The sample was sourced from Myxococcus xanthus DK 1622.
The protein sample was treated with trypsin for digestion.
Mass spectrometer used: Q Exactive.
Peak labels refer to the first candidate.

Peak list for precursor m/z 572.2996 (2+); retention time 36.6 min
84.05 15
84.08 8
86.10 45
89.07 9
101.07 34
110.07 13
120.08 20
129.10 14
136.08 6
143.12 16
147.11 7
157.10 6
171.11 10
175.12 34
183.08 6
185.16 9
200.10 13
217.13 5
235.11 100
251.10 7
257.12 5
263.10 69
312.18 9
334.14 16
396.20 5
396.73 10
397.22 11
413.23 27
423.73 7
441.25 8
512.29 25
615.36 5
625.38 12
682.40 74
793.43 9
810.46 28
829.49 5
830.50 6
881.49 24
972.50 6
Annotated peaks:
175.12,y1
312.18,y2
413.23,y3
512.29,y4
625.38,y5
682.40,y6
810.46,y7
881.49,y8
441.25,y8²⁺
263.10,b2
334.14,b3
396.20,y3-NH3
793.43,y7-NH3
396.73,y7-H2O²⁺
397.22,y7-NH3²⁺
235.11,a2
143.12,GL-CO internal
171.11,GL internal
200.10,AQ internal
257.12,AQG internal
84.05,imm Q-NH3
86.10,imm L/I
101.07,imm Q
110.07,imm H
120.08,imm F
Interpretation: DFAQGLVTHR
ID confidence: 99%
Modified residues: none; Error: +1.2 ppm; Bond coverage: 8 of 9; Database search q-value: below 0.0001; Species: Myxococcus xanthus